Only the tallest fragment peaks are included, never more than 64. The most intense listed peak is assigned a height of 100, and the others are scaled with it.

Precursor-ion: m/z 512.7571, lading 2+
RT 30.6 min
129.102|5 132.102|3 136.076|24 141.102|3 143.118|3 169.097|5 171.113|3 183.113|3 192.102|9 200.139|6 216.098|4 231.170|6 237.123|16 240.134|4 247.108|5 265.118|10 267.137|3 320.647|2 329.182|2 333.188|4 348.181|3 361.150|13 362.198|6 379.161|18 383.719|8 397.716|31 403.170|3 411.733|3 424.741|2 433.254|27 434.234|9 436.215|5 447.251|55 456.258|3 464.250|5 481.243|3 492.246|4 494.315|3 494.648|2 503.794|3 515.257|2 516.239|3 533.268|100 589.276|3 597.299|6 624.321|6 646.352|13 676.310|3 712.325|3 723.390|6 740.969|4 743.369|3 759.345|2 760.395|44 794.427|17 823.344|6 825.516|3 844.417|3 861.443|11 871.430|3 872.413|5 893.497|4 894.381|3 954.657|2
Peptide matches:
1) YTNLPSSSR, probability 99%
Modifications: none
Molecular formula: C43H69N13O16
Precursor mass error: +1.1 ppm
Explained intensity: 50%
Cleavages seen: 5 of 8
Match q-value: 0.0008
Protein match: Macrophage colony-stimulating factor 1 receptor (CSF1R, P07333)
Position in protein: 923-931
Peak identities: 136.076 Imm-Y | 216.098 internal TN | 237.123 a(2) | 247.108 b(2)-H2O | 265.118 b(2) | 267.137 y(5)++ | 329.182 internal TNL | 361.150 b(3)-H2O | 379.161 b(3) | 436.215 y(4) | 464.250 a(4) | 492.246 b(4) | 515.257 y(5)-H2O | 516.239 y(5)-NH3 | 533.268 y(5) | 646.352 y(6) | 743.369 y(7)-NH3 | 760.395 y(7) | 844.417 y(8)-NH3 | 861.443 y(8)

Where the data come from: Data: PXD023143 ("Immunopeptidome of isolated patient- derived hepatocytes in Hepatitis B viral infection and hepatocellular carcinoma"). Organism: Homo sapiens. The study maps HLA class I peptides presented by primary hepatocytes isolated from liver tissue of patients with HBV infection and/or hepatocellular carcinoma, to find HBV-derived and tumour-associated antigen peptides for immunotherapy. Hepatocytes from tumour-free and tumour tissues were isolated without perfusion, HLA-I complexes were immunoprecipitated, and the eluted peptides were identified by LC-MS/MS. Sample details: extract: HLA-I bound peptides (immunoprecipitation). Prep note: protease digestion skipped. These are HCD spectra acquired on Orbitrap Fusion Lumos.